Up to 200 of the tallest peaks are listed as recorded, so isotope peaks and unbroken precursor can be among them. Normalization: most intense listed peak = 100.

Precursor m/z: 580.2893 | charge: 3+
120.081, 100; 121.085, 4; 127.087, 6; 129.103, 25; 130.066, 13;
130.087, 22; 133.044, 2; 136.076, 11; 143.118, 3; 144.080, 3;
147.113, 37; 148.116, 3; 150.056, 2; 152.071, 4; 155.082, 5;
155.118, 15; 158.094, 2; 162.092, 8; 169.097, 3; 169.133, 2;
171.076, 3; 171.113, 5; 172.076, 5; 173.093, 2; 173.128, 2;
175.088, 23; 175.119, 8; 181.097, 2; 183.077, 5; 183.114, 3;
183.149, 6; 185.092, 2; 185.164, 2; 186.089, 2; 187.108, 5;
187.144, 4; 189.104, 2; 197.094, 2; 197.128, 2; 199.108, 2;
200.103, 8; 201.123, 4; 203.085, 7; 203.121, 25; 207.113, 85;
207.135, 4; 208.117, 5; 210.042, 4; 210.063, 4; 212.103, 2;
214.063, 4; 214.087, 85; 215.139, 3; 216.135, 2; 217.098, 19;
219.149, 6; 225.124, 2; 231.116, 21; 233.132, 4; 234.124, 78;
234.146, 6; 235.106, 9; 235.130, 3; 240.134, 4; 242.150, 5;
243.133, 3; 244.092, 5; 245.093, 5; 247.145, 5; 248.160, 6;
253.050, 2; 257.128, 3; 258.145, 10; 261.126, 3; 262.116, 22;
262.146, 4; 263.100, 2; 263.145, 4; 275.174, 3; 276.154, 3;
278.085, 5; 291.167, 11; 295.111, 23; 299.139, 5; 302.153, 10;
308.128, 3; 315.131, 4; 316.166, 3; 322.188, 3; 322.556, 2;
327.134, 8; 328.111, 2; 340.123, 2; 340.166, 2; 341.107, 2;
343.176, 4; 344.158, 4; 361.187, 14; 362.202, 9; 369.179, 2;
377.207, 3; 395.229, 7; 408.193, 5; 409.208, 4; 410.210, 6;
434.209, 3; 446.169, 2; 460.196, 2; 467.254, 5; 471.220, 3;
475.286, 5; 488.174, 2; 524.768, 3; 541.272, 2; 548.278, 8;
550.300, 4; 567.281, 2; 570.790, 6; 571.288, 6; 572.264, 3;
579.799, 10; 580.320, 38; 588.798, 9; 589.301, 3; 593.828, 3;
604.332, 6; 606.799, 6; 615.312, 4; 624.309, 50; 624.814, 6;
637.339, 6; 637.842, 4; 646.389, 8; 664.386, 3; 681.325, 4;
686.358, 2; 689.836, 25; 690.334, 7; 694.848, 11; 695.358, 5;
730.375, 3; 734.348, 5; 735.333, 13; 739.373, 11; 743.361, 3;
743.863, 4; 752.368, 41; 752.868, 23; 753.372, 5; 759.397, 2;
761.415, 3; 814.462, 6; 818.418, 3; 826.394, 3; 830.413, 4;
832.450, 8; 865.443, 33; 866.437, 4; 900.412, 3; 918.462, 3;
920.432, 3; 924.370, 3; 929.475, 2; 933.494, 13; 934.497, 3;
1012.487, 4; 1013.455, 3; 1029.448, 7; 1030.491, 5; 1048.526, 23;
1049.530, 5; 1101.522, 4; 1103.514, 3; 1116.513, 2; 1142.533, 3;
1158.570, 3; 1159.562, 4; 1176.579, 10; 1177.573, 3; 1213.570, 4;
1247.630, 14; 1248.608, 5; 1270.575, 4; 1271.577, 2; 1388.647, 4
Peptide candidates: {"NFVMAQDTADRLTEK": 0.99}
PTMs: none
Molecular formula: C73H119N21O26S
Mass error: +6.0 ppm
Intensity explained: 38%
Bond coverage: 12 of 14
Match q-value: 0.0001
Order taken from the database: N1-F2, R11-L12
Peak labels:
imm F: 120.081
a2: 234.124
y11++: 624.309
y1: 147.113
y12++: 689.836
y1-H2O: 129.103
y9: 1048.526
b2: 262.116
y1-NH3: 130.087
b3: 361.187
y11: 1247.630
y2-NH3++: 130.066
y8: 933.494
y13++: 739.373
internal VMA: 302.153
y2-H2O: 258.145
y10: 1176.579
y10++: 588.798
y5: 646.389
y7: 832.450
y12++ M+1: 690.334
y11++ M+1: 624.814
y9 M+1: 1049.530
y8++: 467.254
b2-NH3: 245.093
y10-NH3: 1159.562
imm F M+1: 121.085
internal AQD: 315.131
b3-H2O: 343.176
y11-H2O++: 615.312
y12-NH3++: 681.325
b3-NH3: 344.158
y3: 377.207
y2: 276.154
y1 M+1: 148.116
y9++: 524.768
y6: 761.415
y8 M+1: 934.497
y10-H2O: 1158.570
y10 M+1: 1177.573
y10++ M+1: 589.301
y13-H2O++: 730.375
y3++: 189.104
internal MAQD: 446.169

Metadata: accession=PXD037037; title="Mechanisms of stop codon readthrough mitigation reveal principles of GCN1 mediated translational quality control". Species listed for the study: Caenorhabditis elegans and Homo sapiens. Digestion of the proteins employed trypsin. Spectra were recorded on Q Exactive HF using HCD fragmentation.